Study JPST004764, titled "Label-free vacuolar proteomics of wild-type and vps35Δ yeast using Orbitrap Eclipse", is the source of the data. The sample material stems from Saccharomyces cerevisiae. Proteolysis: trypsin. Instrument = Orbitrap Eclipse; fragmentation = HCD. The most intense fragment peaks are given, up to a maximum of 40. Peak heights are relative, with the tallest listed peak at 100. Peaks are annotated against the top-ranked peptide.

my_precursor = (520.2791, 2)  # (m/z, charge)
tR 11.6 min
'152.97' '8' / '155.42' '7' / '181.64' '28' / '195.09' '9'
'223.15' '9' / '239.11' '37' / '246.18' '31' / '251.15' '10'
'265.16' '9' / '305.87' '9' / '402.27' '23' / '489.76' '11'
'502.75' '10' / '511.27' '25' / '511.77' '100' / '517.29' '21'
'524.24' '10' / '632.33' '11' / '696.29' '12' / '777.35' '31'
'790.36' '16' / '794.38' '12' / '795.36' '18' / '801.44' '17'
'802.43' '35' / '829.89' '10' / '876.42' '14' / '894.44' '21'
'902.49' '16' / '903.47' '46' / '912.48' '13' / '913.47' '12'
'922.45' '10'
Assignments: 239.11 = b2, 246.18 = y2, 402.27 = y4, 511.27 = precursor-H2O++, 511.77 = precursor-NH3++, 524.24 = b5, 777.35 = b8-NH3, 794.38 = b8, 801.44 = y8, 876.42 = b9-NH3, 902.49 = y9
ID: HTGIDNGVVK
Certainty: confident
Modifications: none | Formula: C44H74N14O15 | Error: -2.1 ppm | Explained intensity: 48% | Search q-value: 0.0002 | Protein: Fructose-bisphosphate aldolase (FBA1, P14540) | Species: Saccharomyces cerevisiae | Observed mass: 1038.544 Da | Cleavage: one end was not made by the enzyme | Residues the ladder does not order: G3-D5, G7-V8, V9-K10